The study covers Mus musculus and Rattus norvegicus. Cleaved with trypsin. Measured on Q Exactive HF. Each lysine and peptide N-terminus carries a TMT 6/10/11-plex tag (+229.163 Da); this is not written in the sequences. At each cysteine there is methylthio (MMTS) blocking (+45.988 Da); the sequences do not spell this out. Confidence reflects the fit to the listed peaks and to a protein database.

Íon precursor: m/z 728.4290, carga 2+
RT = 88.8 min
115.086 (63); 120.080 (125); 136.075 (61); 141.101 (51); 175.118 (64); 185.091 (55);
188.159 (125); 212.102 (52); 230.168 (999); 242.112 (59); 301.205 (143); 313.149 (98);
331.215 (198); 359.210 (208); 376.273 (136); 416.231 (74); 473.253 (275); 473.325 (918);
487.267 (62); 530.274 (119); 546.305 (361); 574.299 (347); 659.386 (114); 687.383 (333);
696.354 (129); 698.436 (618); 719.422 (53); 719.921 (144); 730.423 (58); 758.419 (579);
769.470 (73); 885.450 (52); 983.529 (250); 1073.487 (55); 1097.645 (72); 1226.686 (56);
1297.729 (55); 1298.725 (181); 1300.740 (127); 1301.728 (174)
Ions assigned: {"cleaved tag": 230.168, "y2": 473.325, "y4": 698.436, "b6": 758.419, "a4": 546.305, "b4": 574.299, "b5": 687.383, "b3": 473.253, "b8": 983.529, "b1": 359.210, "a1": 331.215, "y1": 376.273, "a5": 659.386, "b2": 416.231, "y5": 769.470, "y9": 1097.645, "a6": 730.423, "prec-H2O 2+": 719.422}
Proposed sequence: EGGTLAPQPK
Reliability: secure
Competing matches: n/a
PTMs: only the fixed ones | Molecular formula: C59[13C]8H112N14[15N]2O19 | Calculated monoisotopic mass: 1454.8499 Da | Precursor error: -4.4 ppm | Intensity explained: 73% | Bonds covered: 8 of 9 | From protein: Inactive rhomboid protein 1 (Rhbdf1, Q499S9) | Taxon: Rattus norvegicus | Neutral mass: 1454.843 Da